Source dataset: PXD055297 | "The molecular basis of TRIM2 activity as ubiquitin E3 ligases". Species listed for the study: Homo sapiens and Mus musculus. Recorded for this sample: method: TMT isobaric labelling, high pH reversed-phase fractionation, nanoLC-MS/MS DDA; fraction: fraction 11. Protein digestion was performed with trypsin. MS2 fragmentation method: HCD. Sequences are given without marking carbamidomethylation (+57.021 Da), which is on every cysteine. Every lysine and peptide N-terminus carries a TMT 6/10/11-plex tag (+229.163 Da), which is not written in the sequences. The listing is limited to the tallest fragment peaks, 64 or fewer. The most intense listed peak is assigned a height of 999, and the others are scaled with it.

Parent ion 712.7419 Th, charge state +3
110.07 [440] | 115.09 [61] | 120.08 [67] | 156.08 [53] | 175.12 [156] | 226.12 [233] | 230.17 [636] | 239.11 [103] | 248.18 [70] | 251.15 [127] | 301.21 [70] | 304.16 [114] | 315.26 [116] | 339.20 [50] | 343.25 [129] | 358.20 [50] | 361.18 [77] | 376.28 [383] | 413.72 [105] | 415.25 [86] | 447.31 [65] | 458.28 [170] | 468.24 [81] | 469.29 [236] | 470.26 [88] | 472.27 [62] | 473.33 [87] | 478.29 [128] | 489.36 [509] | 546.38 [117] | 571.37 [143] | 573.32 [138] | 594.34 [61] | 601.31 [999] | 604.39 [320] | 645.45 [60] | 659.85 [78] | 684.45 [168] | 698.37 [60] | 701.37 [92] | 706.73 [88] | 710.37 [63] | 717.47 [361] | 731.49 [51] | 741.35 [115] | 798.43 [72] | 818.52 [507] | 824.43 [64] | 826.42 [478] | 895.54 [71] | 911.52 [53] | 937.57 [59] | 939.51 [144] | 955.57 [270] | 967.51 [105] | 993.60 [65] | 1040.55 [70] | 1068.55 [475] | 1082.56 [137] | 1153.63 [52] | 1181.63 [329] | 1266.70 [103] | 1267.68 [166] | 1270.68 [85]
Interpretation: GQGEPQLELHTLDLK [almost certain, 99%]
Theoretical neutral mass: 2135.1992 Da
Precursor mass error: +2.2 ppm
Share of listed intensity explained: 72%
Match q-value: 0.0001
Neutral mass: 2135.204 Da
Peak identities:
601.31 → b4
230.17 → whole tag
489.36 → y2
818.52 → y5
826.42 → b6
1068.55 → b8
110.07 → imm H
376.28 → y1
717.47 → y4
1181.63 → b9
604.39 → y3
955.57 → y6
469.29 → y6-H2O^2+
226.12 → internal PQ
939.51 → b7
573.32 → a4
478.29 → y6^2+
251.15 → internal LH
239.11 → internal HT
701.37 → b11-H2O^2+
706.73 → precursor-H2O^3+
415.25 → b2
468.24 → internal EPQL
659.85 → b10^2+
798.43 → a6
1040.55 → a8
824.43 → b13^2+
710.37 → b11^2+
472.27 → b3
698.37 → b5
937.57 → y6-H2O
911.52 → a7
339.20 → internal PQL